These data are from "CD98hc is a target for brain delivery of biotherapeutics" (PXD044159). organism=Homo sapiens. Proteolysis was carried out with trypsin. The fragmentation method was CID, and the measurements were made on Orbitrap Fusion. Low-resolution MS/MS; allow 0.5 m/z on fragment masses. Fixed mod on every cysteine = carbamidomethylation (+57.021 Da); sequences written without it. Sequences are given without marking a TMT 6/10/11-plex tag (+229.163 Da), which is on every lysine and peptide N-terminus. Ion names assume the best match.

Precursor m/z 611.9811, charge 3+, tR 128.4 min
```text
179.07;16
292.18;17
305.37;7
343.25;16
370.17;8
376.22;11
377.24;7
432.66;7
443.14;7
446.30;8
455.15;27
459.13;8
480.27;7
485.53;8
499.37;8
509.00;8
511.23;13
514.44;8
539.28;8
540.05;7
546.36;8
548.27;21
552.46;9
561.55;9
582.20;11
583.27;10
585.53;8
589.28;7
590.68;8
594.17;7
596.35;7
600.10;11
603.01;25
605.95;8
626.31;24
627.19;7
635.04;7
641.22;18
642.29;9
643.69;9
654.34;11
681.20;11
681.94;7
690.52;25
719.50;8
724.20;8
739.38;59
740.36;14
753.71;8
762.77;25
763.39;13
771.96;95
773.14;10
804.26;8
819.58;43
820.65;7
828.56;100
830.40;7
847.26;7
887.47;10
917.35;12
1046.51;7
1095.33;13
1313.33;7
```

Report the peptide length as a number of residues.
Residues: 14.

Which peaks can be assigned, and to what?
179.07  y1
292.18  y2
343.25  b1
455.15  y3
511.23  b3
590.68  b9++
605.95  parent-H2O+++
626.31  b10++
654.34  y5
690.52  b11++
739.38  b5
740.36  b5 M+1
771.96  b12++
819.58  b13-H2O++
828.56  b13++
1095.33  y9

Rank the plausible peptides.
LPAVEPTDQAQYLC [very high]

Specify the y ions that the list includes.
y1, y2, y3, y5 and y9.

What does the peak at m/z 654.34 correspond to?
Ion y5 is the peak at m/z 654.34: the last 5 residues (AQYLC), charge 1+.

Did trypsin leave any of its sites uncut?
None.